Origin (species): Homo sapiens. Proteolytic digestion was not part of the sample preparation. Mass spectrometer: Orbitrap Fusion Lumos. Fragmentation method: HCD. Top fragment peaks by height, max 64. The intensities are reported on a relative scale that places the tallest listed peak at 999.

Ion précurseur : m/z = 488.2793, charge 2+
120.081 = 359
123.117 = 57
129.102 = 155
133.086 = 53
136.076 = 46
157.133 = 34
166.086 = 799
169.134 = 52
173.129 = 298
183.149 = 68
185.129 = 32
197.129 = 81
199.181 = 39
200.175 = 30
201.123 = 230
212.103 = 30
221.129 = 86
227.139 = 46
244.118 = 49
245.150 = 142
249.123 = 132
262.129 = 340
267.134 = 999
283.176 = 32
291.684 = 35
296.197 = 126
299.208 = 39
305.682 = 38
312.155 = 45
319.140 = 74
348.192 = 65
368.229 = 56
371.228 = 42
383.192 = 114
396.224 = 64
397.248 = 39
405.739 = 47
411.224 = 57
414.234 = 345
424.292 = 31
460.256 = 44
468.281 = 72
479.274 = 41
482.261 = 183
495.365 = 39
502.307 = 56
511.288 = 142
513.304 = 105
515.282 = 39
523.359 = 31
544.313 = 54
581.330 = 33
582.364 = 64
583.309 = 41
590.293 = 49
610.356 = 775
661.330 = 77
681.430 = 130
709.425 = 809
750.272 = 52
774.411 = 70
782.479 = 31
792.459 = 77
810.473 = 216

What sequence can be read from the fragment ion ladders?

Converting the precursor at m/z 488.2793 (2+) to neutral mass gives 974.544 Da.

b series read N-terminus first; origin at a proton (1.007):
b 299.208: +298.201 = an open gap
b 414.234: +115.026 = D
b 511.288: +97.054 = P
b 610.356: +99.068 = V
b 709.425: +99.069 = V
b 810.473: +101.048 = T
Remaining mass between the last b ion and MH+ - H2O: 147.07 = F

Partial sequence: <gap 298.201>DPVVTF.

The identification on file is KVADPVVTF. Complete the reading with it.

KVA weighs 298.200, for the gap of 298.201.
Calculated mass 974.544 Da; observed 974.544 Da.

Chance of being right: 0.99
Fragment annotation:
imm. F	120.081
y1	166.086
int(PV-CO)	169.134
int(VT-CO)	173.129
int(PV)	197.129
a2	200.175
int(VT)	201.123
y2-H2O	249.123
y2	267.134
int(PVV)	296.197
b3	299.208
b6 2+	305.682
int(DPV)	312.155
y3-H2O	348.192
int(VADP)	383.192
b4-H2O	396.224
int(PVVT)	397.248
b8 2+	405.739
int(DPVV)	411.224
b4	414.234
precursor-H2O 2+	479.274
b5	511.288
y5-H2O	544.313
a6	582.364
b6	610.356
a7	681.430
b7	709.425
a8	782.479
b8-H2O	792.459
b8	810.473